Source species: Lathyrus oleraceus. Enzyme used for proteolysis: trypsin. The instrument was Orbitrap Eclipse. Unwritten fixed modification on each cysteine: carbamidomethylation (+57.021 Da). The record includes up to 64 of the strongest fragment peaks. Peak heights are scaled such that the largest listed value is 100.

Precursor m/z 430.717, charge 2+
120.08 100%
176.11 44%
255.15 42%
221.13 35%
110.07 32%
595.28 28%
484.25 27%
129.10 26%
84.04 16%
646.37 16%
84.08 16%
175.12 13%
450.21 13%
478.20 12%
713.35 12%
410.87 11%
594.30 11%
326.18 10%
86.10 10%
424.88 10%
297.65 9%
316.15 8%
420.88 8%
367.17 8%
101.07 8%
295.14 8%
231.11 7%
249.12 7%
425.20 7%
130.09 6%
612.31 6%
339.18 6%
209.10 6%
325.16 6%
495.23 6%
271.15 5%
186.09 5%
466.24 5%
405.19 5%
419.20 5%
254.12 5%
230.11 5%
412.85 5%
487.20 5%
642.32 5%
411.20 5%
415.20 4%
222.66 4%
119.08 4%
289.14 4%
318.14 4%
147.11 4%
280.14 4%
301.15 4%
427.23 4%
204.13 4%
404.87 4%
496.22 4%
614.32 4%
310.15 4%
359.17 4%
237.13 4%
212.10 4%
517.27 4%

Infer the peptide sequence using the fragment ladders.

The precursor at m/z 430.717, charge 2+, has a neutral mass of 859.419 Da.

y series (read from the C-terminus; start 19.018, water plus a proton):
y2 255.15: +236.13 = a gap that fits H + V (order open)
y3 326.18: +71.03 = A
y4 427.23: +101.05 = T
y5 484.25: +57.02 = G
y6 612.31: +128.06 = Q
y7 713.35: +101.04 = T
Step from the last y ion to MH+: 147.08 = F

These singly charged ions give only part of the sequence: FTQGTA[236.13].

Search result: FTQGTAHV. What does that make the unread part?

HV weighs 236.127, for the gap of 236.13.
Total: 859.419 Da calculated, 859.419 Da from the precursor.

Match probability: 99%
Identified fragments: Imm-Q-NH3 84.04 | Imm-Q 101.07 | Imm-H 110.07 | Imm-F 120.08 | int. AH 209.10 | int. TQ-H2O 212.10 | a2 221.13 | int. TQ 230.11 | b2-H2O 231.11 | y2-H2O 237.13 | b2 249.12 | y2 255.15 | y6-H2O++ 297.65 | int. TAH 310.15 | y3 326.18 | b3-H2O 359.17 | int. GTAH 367.17 | y4 427.23 | y5-H2O 466.24 | y5 484.25 | y6-H2O 594.30 | y6-NH3 595.28 | y6 612.31 | y7 713.35